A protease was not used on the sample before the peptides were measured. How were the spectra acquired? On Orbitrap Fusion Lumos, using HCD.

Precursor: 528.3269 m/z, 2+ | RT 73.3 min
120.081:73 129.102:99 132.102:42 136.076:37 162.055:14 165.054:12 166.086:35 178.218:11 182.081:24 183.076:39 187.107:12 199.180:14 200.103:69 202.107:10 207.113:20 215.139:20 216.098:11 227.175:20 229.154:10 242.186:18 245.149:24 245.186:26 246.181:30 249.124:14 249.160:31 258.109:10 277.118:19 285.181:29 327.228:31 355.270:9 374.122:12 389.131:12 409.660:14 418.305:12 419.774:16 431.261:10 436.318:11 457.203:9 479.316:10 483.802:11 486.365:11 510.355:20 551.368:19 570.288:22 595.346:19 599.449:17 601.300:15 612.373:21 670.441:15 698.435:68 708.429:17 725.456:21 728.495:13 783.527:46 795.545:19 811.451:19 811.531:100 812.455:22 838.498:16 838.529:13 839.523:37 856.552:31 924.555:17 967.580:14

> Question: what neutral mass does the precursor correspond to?
By the relation M = (m/z − 1.00728) × 2, M is 1054.639 Da.

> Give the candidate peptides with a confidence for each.
1. AQQELKLLL [0.99]

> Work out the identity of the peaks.
132.102 -> y1+, 183.076 -> b2-NH3+, 200.103 -> b2+, 227.175 -> y2-H2O+, 245.186 -> y2+, 355.270 -> internal LKL, 419.774 -> y7-H2O++, 457.203 -> b4+, 483.802 -> y8-H2O++, 486.365 -> y4+, 570.288 -> b5+, 599.449 -> y5+, 728.495 -> y6+, 839.523 -> y7-NH3+, 856.552 -> y7+, 924.555 -> b8+, 967.580 -> y8-NH3+

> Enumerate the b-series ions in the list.
b2, b4, b5 and b8.